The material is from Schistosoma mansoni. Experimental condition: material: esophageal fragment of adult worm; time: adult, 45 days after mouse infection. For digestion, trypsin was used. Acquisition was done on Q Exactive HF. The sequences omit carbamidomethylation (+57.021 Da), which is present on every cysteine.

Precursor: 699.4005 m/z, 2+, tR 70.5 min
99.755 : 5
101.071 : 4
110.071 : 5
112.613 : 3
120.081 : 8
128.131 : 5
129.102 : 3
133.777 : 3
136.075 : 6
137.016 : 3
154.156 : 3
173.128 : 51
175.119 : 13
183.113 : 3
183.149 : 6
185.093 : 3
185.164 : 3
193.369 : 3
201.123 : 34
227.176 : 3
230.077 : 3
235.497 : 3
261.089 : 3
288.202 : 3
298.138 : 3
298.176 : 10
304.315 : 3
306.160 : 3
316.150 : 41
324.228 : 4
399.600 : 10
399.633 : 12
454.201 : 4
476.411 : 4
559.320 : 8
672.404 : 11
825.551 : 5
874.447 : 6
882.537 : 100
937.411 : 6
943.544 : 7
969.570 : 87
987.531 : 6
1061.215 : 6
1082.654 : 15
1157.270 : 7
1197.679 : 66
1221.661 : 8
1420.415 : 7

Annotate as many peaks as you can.
175.119 [y1 +R]; 288.202 [y2 +I]; 559.320 [y5 +AEA]; 672.404 [y6 +L]; 882.537 [y8 +PL]; 969.570 [y9 +S]; 1082.654 [y10 +I]; 1197.679 [y11 +D]; 201.123 [b2 +TV]; 316.150 [b3 +D]; 183.113 [b2-H2O]; 298.138 [b3-H2O]; 173.128 [a2]; 185.093 [SP internal]; 227.176 [LL internal]; 298.176 [ISP internal]; 324.228 [PLL internal]

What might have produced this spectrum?
  TVDISPLLAEAIR (firm)

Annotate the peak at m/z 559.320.
At m/z 559.320: y5, corresponding to the last 5 residues (AEAIR), charge 1+.

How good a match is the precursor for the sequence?
The deviation from the calculated m/z of 699.4036 is -4.4 ppm.